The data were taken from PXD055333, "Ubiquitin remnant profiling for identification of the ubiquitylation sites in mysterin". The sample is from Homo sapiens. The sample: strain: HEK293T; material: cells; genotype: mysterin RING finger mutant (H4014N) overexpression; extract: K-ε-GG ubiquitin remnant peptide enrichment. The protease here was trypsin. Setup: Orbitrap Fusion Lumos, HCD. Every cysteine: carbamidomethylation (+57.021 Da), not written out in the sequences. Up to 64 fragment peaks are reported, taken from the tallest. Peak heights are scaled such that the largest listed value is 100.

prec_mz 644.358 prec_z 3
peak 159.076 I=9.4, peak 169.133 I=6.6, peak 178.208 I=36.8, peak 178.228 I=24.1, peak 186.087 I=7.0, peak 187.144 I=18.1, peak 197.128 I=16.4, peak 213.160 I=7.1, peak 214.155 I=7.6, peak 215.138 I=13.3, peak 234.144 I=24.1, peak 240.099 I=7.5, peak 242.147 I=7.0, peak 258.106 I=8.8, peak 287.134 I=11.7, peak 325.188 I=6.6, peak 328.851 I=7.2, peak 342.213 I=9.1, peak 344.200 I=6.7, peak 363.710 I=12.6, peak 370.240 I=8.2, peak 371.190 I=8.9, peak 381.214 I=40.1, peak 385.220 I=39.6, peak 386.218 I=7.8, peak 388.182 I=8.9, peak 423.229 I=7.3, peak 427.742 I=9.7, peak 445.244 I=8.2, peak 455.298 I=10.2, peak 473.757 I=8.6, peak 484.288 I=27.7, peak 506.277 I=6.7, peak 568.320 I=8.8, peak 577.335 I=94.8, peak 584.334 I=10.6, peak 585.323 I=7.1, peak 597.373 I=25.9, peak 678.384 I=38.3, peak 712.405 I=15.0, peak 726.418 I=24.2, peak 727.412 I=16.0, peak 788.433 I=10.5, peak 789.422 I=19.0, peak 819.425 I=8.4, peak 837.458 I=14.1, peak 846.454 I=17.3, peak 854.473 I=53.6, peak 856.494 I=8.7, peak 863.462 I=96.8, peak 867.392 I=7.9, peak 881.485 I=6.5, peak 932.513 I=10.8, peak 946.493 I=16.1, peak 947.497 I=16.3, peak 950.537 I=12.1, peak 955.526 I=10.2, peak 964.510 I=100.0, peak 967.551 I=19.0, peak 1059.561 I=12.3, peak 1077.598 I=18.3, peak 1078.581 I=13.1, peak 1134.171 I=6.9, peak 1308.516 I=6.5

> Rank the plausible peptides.
AAK[+114.0429]VLEQLTGQTPVFSK (99%)

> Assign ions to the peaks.
159.076 [internal TG], 169.133 [internal PV-CO], 186.087 [internal GQ], 187.144 [internal LT-CO], 197.128 [internal PV], 213.160 [internal VL], 215.138 [internal LT], 234.144 [y2], 240.099 [internal EQ-H2O], 258.106 [internal EQ], 287.134 [internal TGQ], 342.213 [internal K[+114.0429]V], 344.200 [internal PVF], 363.710 [b6 2+], 371.190 [internal LEQ], 381.214 [y3], 385.220 [b3], 388.182 [internal TGQT], 423.229 [y8-H2O 2+], 427.742 [b7 2+], 445.244 [internal TPVF], 455.298 [internal K[+114.0429]VL], 473.757 [y9-H2O 2+], 484.288 [b4], 577.335 [y5], 597.373 [b5], 678.384 [y6], 726.418 [b6], 788.433 [y7-H2O], 789.422 [y7-NH3], 854.473 [b7], 863.462 [y8], 946.493 [y9-H2O], 947.497 [y9-H2O M+1], 950.537 [b8-NH3], 964.510 [y9], 967.551 [b8], 1077.598 [y10]

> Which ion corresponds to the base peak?
The ion y9 gives the peak at m/z 964.510; it corresponds to the last 9 residues (TGQTPVFSK), charge 1+.

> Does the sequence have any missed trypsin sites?
No missed sites.